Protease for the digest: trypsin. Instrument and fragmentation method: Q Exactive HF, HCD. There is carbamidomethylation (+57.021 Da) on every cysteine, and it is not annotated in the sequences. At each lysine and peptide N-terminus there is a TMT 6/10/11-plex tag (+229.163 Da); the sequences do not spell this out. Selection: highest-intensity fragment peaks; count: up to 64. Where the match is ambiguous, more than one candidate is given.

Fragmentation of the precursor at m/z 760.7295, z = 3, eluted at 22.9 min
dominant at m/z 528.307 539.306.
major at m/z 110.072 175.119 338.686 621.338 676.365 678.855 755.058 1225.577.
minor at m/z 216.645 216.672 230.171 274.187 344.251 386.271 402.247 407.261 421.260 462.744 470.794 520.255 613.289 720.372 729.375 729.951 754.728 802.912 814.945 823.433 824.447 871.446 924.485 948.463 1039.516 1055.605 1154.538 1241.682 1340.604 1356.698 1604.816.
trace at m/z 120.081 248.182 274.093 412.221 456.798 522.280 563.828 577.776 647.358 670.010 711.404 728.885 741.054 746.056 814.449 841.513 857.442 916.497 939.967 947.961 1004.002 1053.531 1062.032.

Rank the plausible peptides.
- RPGTSLVDADDTFHHQVR (99%)

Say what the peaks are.
110.072 is H immonium, 120.081 is F immonium, 175.119 is y1, 230.171 is intact tag, 274.187 is y2, 338.686 is y5++, 386.271 is b1, 402.247 is y3, 412.221 is y6++, 421.260 is b6++, 462.744 is y7++, 470.794 is b7++, 520.255 is y8++, 522.280 is y4-NH3, 528.307 is b8++, 539.306 is y4, 563.828 is b9++, 577.776 is y9++, 613.289 is y10++, 621.338 is b10++, 676.365 is y5, 678.855 is b11++, 711.404 is b5-NH3, 720.372 is b12-H2O++, 729.375 is b12++, 754.728 is precursor-H2O+++, 755.058 is precursor-NH3+++, 802.912 is b13++, 823.433 is y6, 841.513 is b6, 871.446 is b14++, 924.485 is y7, 939.967 is b15++, 947.961 is y17++, 948.463 is y17++ iso1, 1004.002 is b16++, 1039.516 is y8, 1053.531 is b17++, 1055.605 is b8, 1154.538 is y9, 1225.577 is y10, 1241.682 is b10, 1340.604 is y11, 1356.698 is b11, 1604.816 is b13

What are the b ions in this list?
b1, b6, b7, b8, b9, b10, b11, b12, b13, b14, b15, b16 and b17.

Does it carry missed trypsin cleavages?
Zero missed sites.

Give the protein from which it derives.
Emerin (Emd, Q63190), residues 120 to 137.

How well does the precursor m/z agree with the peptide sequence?
+2.5 ppm, based on a calculated m/z of 760.7276.